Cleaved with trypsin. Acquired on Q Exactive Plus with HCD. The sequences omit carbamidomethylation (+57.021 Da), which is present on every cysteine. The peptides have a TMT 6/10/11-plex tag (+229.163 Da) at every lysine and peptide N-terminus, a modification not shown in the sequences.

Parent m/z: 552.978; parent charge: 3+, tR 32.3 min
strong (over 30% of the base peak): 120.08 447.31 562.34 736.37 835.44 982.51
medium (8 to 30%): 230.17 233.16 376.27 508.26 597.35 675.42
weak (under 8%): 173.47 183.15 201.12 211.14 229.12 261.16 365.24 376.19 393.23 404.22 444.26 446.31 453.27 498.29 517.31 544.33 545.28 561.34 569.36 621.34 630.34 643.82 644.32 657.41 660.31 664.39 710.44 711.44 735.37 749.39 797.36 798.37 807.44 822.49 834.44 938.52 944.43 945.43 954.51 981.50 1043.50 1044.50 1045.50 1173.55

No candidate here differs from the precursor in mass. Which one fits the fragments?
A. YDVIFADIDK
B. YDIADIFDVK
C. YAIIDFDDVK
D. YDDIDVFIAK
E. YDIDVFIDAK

Selected: E, YDIDVFIDAK.

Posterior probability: 0.99
Matched peaks: imm. F at 120.08, internal-DI-CO at 201.12, internal-DI at 229.12, tag ion at 230.17, internal-FI-CO at 233.16, internal-FI at 261.16, a1 at 365.24, internal-FID at 376.19, y1 at 376.27, b1 at 393.23, y2 at 447.31, b2 at 508.26, y3-H2O at 544.33, y3 at 562.34, b3 at 621.34, y4-H2O at 657.41, y4 at 675.42, b4 at 736.37, a5 at 807.44, y5 at 822.49, b5 at 835.44, a6 at 954.51, b6 at 982.51